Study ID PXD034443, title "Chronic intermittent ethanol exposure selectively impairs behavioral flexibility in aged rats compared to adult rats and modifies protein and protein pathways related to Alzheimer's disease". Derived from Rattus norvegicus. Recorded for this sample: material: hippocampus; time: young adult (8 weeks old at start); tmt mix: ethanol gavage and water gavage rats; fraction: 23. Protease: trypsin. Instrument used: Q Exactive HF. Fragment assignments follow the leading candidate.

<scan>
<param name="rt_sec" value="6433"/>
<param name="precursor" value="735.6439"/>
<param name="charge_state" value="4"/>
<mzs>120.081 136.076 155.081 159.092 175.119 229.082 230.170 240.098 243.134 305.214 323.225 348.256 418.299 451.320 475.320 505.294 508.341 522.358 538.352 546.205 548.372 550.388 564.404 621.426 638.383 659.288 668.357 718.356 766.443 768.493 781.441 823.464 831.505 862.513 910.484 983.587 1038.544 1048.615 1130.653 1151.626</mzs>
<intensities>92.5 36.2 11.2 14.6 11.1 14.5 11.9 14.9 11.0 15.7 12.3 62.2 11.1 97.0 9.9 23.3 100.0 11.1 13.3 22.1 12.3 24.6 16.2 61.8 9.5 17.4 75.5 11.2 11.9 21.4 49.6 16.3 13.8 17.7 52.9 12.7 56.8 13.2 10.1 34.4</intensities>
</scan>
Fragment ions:
* 451.320 = y1
* 508.341 = y2
* 621.426 = y3
* 768.493 = y4
* 983.587 = y6
* 1130.653 = y7
* 505.294 = b2
* 668.357 = b3
* 781.441 = b4
* 910.484 = b5
* 1038.544 = b6
* 1151.626 = b7
* 348.256 = a1
* 155.081 = PG internal
* 243.134 = LE internal
* 546.205 = PGMME internal
* 659.288 = PGMMEL internal
* 120.081 = imm(F)
* 136.076 = imm(Y)
* 305.214 = intact tag
Peptide: (+304.21)-AEYLEQLPGMMELFSQFLGK(+304.21)
Match confidence: 99%
Competing matches: none
Modifications: a TMTpro tag on the N-terminus and a TMTpro tag on K20; Formula: C123[13C]14H213N25[15N]4O37S2; Monoisotopic mass: 2938.5470 Da; Error: -0.2 ppm; Neutral mass: 2938.546 Da